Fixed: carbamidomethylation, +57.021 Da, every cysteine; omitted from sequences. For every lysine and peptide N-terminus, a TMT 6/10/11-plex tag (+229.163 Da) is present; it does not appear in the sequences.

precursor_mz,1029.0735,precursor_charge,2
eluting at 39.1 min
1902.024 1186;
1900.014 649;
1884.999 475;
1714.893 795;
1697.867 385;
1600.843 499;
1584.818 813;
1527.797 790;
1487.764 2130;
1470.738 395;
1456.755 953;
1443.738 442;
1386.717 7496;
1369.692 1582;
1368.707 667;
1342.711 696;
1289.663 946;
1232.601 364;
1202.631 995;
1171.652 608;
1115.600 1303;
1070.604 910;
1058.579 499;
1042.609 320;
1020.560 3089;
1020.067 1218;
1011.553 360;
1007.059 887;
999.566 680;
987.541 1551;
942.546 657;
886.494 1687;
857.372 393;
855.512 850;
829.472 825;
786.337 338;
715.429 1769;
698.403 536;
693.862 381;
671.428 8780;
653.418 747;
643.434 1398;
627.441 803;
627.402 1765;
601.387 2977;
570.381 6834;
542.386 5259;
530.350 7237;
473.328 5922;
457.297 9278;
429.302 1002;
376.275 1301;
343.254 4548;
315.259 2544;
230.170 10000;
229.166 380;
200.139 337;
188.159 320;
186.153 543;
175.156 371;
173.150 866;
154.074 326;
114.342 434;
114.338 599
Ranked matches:
- LNITPSSGATGNNAGPK, almost certain
Modifications: only the fixed ones | Chemical formula: C82[13C]8H151N23[15N]2O29 | Theoretical neutral mass: 2056.1319 Da | Error: +0.3 ppm | Explained intensity: 90% | Bonds covered: 16 of 16 | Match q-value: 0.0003 | Precursor neutral mass: 2056.132 Da | Residues the ladder does not order: none
Fragment annotation: whole tag 230.17, a1+ 315.26, b1+ 343.25, y1+ 376.28, a2+ 429.30, b2+ 457.30, y2+ 473.33, y3+ 530.35, a3+ 542.39, b3+ 570.38, y4+ 601.39, a4+ 643.43, b4-H2O+ 653.42, b4+ 671.43, y13++ 693.86, y5-NH3+ 698.40, y5+ 715.43, y6+ 829.47, b6+ 855.51, y7+ 886.49, b7+ 942.55, y8+ 987.54, b8+ 999.57, p-H2O++ 1020.07, p-NH3++ 1020.56, a9+ 1042.61, y9+ 1058.58, b9+ 1070.60, y10+ 1115.60, b10+ 1171.65, y11+ 1202.63, y12+ 1289.66, b12+ 1342.71, y13-H2O+ 1368.71, y13-NH3+ 1369.69, y13+ 1386.72, b13+ 1456.76, y14-NH3+ 1470.74, y14+ 1487.76, b14+ 1527.80, b15+ 1584.82, y15+ 1600.84, y16-NH3+ 1697.87, y16+ 1714.89

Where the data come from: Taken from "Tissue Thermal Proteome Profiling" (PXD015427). The origin of the sample is Rattus norvegicus. Enzyme: trypsin. The measurements used Q Exactive as the mass spectrometer and HCD for fragmentation.